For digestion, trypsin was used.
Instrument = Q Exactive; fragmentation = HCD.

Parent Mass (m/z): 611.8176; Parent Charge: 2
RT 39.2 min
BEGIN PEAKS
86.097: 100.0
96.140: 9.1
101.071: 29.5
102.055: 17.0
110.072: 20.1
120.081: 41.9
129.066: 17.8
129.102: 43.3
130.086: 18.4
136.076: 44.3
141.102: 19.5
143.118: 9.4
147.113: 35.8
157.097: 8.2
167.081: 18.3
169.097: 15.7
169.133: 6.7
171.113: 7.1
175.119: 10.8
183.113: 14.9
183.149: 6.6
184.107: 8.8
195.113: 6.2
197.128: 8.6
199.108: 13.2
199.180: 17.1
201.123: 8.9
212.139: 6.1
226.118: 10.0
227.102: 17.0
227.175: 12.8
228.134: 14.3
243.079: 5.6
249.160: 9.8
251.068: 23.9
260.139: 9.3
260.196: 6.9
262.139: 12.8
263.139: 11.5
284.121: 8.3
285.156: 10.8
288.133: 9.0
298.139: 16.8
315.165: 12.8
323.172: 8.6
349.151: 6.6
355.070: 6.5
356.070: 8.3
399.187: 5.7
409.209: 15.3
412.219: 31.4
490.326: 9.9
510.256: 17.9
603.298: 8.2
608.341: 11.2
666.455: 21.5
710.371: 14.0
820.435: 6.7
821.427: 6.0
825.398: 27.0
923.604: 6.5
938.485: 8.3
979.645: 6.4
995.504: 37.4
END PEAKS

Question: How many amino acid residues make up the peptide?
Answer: It has 12 residues.

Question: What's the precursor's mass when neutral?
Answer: Evaluating 2 × (m/z − 1.00728) gives 1221.621 Da.

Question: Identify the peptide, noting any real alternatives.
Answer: GAVGLDSLTFDK (confidence 0.99)

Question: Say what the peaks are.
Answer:
- 147.113: y1
- 262.139: y2
- 409.209: y3
- 510.256: y4
- 710.371: y6
- 825.398: y7
- 938.485: y8
- 995.504: y9
- 129.066: b2
- 228.134: b3
- 285.156: b4
- 129.102: y1-H2O
- 130.086: y1-NH3
- 101.071: a2
- 143.118: internal AV-CO
- 157.097: internal VG
- 171.113: internal AV
- 183.113: internal SL-H2O
- 201.123: internal SL
- 86.097: Imm-L/I
- 120.081: Imm-F

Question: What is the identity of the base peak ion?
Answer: The peak at m/z 86.097 is the ion Imm-L/I, which here means the immonium ion of leucine or isoleucine.